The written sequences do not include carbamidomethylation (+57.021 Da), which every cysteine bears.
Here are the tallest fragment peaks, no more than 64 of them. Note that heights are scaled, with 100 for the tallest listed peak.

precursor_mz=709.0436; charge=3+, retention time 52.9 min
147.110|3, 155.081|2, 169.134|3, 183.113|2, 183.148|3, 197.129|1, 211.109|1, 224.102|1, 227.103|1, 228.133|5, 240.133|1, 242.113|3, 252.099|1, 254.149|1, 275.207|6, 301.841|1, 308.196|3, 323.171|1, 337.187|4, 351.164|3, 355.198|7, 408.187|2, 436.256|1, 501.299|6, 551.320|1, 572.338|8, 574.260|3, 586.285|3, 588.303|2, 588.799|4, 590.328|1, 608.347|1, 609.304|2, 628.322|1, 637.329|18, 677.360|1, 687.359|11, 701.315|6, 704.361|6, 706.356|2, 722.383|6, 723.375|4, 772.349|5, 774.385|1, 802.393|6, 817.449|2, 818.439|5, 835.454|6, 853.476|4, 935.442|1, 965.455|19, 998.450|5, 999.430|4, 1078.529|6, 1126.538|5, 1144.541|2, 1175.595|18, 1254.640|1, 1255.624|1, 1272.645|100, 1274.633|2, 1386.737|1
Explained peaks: 147.110 is y1 +K, 275.207 is y2 +K, 501.299 is y4 +PE, 572.338 is y5 +A, 687.359 is y6 +D, 802.393 is y7 +D, 965.455 is y8 +Y, 1078.529 is y9 +I, 1175.595 is y10 +P, 588.303 is y10²⁺, 1272.645 is y11 +P, 228.133 is b2 +IN, 853.476 is b9, 1254.640 is y11-H2O, 1255.624 is y11-NH3, 628.322 is y11-NH3²⁺, 211.109 is b2-NH3, 722.383 is b8-H2O, 723.375 is b8-NH3, 835.454 is b9-H2O, 155.081 is int GP, 169.134 is int PV-CO, 197.129 is int PV, 227.103 is int PE, 254.149 is int GPV, 308.196 is int IPP, 337.187 is int PEK-H2O, 355.198 is int PEK, 586.285 is int PPIYD, 701.315 is int PPIYDD
Peptide matches: {"INGPVGTTIPPIYDDAPEKK": 0.99}
PTMs: none; Molecular formula: C96H153N23O31; Monoisotopic mass: 2124.1103 Da; Error: -0.6 ppm; Bond coverage: 11 of 19; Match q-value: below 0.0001; Protein match: Exoribonuclease phosphorolytic domain-containing protein (SMACR_03807, A0A8S9A7A2); Observed mass: 2124.109 Da; Residues whose order the peaks leave open: I1-N2, G3-I9, P17-E18

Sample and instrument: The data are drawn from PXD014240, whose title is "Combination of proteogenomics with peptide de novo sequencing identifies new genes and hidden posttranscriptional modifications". Taxonomy: Sordaria macrospora. Sample details: strain: R19027 (wild type); genotype: wild type; genome: PRJNA391581; material: mycelium; time: 7 days; medium: BMM liquid medium; method: trypsin digestion, pH 8. Proteolytic enzyme: trypsin.